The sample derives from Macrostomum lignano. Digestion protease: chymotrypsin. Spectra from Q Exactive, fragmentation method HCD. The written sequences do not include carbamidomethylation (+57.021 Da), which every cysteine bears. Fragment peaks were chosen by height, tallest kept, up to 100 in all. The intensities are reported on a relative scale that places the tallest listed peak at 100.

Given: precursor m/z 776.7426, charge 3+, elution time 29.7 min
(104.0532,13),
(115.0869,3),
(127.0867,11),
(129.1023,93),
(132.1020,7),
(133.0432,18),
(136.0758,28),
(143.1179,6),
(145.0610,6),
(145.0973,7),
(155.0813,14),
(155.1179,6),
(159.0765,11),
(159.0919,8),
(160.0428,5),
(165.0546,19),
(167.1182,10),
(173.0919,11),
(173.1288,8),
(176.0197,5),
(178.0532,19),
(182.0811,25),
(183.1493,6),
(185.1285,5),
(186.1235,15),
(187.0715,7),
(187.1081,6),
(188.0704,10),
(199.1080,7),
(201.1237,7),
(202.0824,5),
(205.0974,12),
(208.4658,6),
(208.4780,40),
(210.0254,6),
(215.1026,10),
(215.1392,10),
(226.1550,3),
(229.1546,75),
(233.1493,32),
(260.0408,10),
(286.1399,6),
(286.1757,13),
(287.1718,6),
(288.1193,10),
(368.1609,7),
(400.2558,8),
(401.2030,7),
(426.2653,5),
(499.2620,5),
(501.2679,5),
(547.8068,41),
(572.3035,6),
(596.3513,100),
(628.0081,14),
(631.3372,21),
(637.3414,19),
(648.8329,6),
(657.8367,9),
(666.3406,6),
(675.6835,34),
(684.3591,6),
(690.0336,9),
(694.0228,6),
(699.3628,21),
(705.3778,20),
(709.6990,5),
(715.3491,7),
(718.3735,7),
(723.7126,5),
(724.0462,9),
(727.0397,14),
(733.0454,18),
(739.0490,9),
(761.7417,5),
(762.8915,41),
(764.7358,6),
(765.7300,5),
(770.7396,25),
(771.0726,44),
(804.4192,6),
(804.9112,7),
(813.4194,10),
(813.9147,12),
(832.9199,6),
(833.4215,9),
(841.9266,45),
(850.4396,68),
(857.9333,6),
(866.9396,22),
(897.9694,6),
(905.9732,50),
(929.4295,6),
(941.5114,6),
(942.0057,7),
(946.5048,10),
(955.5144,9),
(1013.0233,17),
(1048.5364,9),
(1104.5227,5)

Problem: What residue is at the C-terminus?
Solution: Leucine or isoleucine, symbol L/I.

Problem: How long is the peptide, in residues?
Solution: Peptide length = 21 residues.

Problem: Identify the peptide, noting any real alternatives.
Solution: KPRVDVRQDLSDDTGKVDATL (confidence 99%)

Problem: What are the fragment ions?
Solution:
y(1): 132.1020
y(2)-H2O: 215.1392
b(2): 226.1550
y(2): 233.1493
int VDA: 286.1399
y(3)-H2O: 286.1757
int TGK: 287.1718
int DAT: 288.1193
y(4)-H2O: 401.2030
b(7)^2: 426.2653
int DVRQ: 499.2620
b(9)^2: 547.8068
b(5): 596.3513
b(12)^2: 705.3778
b(13)^2: 762.8915
prec-H2O^3: 770.7396
prec-NH3^3: 771.0726
b(14)^2: 813.4194
b(14)^2 isotope: 813.9147
b(15)-H2O^2: 832.9199
b(15)-H2O^2 isotope: 833.4215
b(15)^2: 841.9266
y(16)-H2O^2: 857.9333
y(16)^2: 866.9396
b(16)^2: 905.9732
b(17)-H2O^2: 946.5048
b(17)^2: 955.5144
b(18)^2: 1013.0233
b(19)^2: 1048.5364